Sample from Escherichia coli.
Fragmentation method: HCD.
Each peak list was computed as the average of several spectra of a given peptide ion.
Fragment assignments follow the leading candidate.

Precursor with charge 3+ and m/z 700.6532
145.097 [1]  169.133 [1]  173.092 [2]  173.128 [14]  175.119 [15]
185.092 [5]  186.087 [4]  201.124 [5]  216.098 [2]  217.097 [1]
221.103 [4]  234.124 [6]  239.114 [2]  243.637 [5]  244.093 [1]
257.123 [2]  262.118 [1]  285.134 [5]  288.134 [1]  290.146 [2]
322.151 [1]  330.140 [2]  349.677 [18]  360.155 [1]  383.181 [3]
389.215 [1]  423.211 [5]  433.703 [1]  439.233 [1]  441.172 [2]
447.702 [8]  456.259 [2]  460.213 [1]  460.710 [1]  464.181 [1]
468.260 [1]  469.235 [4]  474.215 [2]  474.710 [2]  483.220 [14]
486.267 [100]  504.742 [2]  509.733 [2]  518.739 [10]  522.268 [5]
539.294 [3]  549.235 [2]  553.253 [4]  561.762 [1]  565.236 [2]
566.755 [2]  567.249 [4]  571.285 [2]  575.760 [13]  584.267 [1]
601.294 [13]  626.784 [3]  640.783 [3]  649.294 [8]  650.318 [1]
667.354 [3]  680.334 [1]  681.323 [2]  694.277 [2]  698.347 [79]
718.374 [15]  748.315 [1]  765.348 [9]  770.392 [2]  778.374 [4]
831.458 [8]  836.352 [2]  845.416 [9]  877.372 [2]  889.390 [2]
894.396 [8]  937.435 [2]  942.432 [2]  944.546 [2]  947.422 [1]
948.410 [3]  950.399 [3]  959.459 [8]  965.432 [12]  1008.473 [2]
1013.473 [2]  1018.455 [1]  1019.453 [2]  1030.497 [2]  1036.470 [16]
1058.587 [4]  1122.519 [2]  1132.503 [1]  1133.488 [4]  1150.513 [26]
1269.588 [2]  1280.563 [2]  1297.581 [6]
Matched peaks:
  486.267 y(4)+
  698.347 y(6)+
  349.677 y(6)++
  175.119 y(1)+
  173.128 a(2)+
  601.294 y(5)+
  845.416 y(7)+
  959.459 y(8)+
  234.124 NF-CO internal
  243.637 y(4)++
  201.124 b(2)+
  423.211 y(7)++
  186.087 AN internal
  221.103 TH-H2O internal
  1030.497 y(9)+
  942.432 y(8)-NH3+
  290.146 y(2)+
  1013.473 y(9)-NH3+
  216.098 QD-CO internal
  257.123 AAN internal
  239.114 TH internal
  681.323 y(6)-NH3+
  468.260 y(4)-H2O+
  389.215 y(3)+
  360.155 FPD internal
  262.118 NF internal
  244.093 QD internal
  439.233 b(4)+
  584.267 y(5)-NH3+
  680.334 y(6)-H2O+
Match: TVTHM[+57.0215]QDEAANFPDPVDR 0.70; or TVTHMQDE[+57.0215]AANFPDPVDR 0.15; or TVTHMQD[+57.0215]EAANFPDPVDR 0.05; or TVTH[+57.0215]MQDEAANFPDPVDR 0.05
Too few site-determining ions to place the modification firmly.
Taxon: Escherichia coli